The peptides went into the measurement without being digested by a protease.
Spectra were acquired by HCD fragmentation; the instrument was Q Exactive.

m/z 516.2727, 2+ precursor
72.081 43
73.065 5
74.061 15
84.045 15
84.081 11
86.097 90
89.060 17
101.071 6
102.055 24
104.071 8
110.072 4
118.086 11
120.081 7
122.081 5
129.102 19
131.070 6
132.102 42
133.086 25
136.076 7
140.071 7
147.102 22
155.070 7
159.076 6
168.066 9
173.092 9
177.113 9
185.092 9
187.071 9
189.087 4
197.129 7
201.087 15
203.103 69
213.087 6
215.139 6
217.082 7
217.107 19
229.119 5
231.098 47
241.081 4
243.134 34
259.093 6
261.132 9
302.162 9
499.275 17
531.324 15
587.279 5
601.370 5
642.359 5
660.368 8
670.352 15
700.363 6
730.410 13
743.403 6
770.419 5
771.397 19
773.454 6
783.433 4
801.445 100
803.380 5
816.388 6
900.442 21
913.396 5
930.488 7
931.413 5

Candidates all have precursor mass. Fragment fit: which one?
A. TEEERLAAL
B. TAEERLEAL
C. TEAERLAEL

C: TEAERLAEL. b and y ions with a match: 5 for A, 8 for B and 10 for C.

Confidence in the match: high, 99%
Identified fragments: 74.061 a1, 84.045 immonium E-H2O, 86.097 immonium L/I, 102.055 immonium E, 132.102 y1, 173.092 int(EA-CO), 201.087 int(EA), 203.103 a2, 213.087 b2-H2O, 231.098 b2, 243.134 y2-H2O, 587.279 b5, 601.370 y5, 700.363 b6, 730.410 y6, 743.403 a7, 771.397 b7, 783.433 y7-H2O, 801.445 y7, 900.442 b8, 930.488 y8